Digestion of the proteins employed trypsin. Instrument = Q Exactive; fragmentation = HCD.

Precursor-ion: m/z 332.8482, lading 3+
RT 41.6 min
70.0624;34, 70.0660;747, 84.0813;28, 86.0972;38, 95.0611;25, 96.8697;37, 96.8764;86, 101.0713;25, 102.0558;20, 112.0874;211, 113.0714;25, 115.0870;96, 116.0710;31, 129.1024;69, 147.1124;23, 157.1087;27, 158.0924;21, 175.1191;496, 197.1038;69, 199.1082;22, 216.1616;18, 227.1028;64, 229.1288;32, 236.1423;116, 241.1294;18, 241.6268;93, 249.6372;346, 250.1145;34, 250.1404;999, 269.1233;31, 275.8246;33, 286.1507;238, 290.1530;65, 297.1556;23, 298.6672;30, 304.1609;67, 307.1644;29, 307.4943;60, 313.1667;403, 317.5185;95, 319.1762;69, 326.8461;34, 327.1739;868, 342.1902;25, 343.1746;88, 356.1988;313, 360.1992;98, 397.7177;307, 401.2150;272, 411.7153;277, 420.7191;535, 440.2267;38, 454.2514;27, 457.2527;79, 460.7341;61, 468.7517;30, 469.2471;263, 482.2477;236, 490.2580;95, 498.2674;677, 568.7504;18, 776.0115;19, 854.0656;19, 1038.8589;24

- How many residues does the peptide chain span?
  Its length is 8 residues.

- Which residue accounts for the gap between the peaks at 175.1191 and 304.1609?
  A gap of 129.0418 fits glutamate (E), residue mass 129.0426.

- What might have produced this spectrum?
  1. REGRPPER [fairly high, 90%]

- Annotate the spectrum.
  immonium P = 70.07, immonium E = 102.06, immonium R-NH3 = 112.09, y1-H2O = 157.11, y1-NH3 = 158.09, y1 = 175.12, internal PE-CO = 199.11, internal PE = 227.10, b4-NH3++ = 241.63, y4++ = 249.64, b4++ = 250.14, b2-NH3 = 269.12, b2 = 286.15, b5-NH3++ = 290.15, b5++ = 298.67, y2 = 304.16, y5-NH3++ = 319.18, precursor-H2O+++ = 326.85, precursor-NH3+++ = 327.17, b3 = 343.17, y6++ = 356.20, y3 = 401.22, b7++ = 411.72, y7++ = 420.72, internal EGRP = 440.23, b4-NH3 = 482.25, y4 = 498.27

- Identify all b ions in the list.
  b2, b3, b4, b5 and b7.

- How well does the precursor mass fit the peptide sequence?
  Compared with the calculated m/z (332.8493), the error amounts to -3.3 ppm.

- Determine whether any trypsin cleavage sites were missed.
  1, C-terminal to R1.